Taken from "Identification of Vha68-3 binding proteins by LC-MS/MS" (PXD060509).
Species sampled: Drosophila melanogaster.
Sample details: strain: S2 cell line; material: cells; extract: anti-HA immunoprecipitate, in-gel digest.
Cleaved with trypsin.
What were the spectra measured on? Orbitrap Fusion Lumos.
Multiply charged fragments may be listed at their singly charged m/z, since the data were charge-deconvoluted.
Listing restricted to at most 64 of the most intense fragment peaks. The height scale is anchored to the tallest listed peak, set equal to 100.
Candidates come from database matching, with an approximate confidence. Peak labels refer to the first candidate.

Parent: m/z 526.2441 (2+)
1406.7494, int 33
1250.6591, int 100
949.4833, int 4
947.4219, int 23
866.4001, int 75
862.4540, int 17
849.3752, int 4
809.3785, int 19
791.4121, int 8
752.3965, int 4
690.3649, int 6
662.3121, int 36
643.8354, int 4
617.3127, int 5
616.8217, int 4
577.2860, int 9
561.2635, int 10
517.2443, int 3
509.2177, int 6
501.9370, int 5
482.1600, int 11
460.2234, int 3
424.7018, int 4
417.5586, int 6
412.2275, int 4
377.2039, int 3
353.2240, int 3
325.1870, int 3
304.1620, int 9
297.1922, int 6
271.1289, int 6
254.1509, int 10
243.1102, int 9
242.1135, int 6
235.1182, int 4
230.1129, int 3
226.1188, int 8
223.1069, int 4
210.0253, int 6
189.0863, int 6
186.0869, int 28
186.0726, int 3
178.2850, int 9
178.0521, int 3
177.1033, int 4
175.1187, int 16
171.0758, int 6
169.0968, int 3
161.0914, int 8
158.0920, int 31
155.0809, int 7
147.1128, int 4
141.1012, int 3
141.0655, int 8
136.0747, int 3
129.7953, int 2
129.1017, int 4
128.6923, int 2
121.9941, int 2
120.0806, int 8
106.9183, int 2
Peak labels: 175.12 -> y1 +R | 304.16 -> y2 +E | 561.26 -> y4 +QE | 662.31 -> y5 +T | 809.38 -> y6 +F | 866.40 -> y7 +G | 186.09 -> b2 +NA | 243.11 -> b3 +G | 849.38 -> y7-NH3 | 424.70 -> y7-H2O^2 | 158.09 -> a2 | 517.24 -> precursor-H2O^2 | 120.08 -> imm(F)
Putative peptide: NAGFTQEER - secure
Modifications: none | Formula: C43H66N14O17 | Monoisotopic mass: 1050.4730 Da | Precursor mass error: +0.6 ppm | Matched intensity: 39% | Bonds covered: 6 of 8 | Source protein: Recombination repair protein 1 (Rrp1, P27864) | Order not fixed by the main ion series: N1-A2, Q6-E7